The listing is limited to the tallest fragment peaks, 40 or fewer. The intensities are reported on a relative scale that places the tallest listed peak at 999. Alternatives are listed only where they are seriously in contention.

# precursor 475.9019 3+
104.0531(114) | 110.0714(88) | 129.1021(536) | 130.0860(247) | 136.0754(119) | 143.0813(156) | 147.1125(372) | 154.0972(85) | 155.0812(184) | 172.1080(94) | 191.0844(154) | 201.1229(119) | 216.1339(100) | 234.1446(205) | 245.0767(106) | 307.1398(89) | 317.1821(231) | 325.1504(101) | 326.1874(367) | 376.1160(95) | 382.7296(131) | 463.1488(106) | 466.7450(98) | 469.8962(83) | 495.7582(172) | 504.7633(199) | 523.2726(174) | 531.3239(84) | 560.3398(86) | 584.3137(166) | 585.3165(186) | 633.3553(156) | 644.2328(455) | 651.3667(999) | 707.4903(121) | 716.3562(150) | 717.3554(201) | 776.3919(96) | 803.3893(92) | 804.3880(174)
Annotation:
m/z 147.1125: y(1) +K
m/z 651.3667: y(6)
m/z 326.1874: y(6)++
m/z 382.7296: y(7)++ +I
m/z 504.7633: y(9)++ +ED
m/z 129.1021: y(1)-H2O
m/z 130.0860: y(1)-NH3
m/z 495.7582: y(9)-H2O++
m/z 644.2328: b(6)-H2O
m/z 172.1080: a(2)
m/z 469.8962: prec-H2O+++
m/z 155.0812: internal PG
m/z 245.0767: internal ED
m/z 376.1160: internal MED
m/z 463.1488: internal SMED
m/z 104.0531: imm M
m/z 110.0714: imm H
Call: QASMEDIPGRGHK [strong]
Modified residues: none; Precursor mass error: +0.6 ppm; Intensity explained: 58%; Bond coverage: 4 of 12; Protein: Latexin (LXN, Q9BS40); Residues: 39-51; Measured neutral mass: 1424.684 Da; Order not fixed by the main ion series: Q1-M4, E5-D6, P8-H12

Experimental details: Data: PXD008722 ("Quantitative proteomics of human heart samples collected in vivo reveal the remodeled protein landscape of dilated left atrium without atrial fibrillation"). The biological material was derived from Homo sapiens. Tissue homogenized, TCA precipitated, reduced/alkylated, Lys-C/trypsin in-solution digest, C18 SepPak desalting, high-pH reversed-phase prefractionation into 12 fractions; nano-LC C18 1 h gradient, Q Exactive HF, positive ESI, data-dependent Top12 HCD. The sample: material: right atrium biopsy; clinical group: mitral valve regurgitation; fraction: 8. Enzyme: trypsin. Fragmentation used: HCD.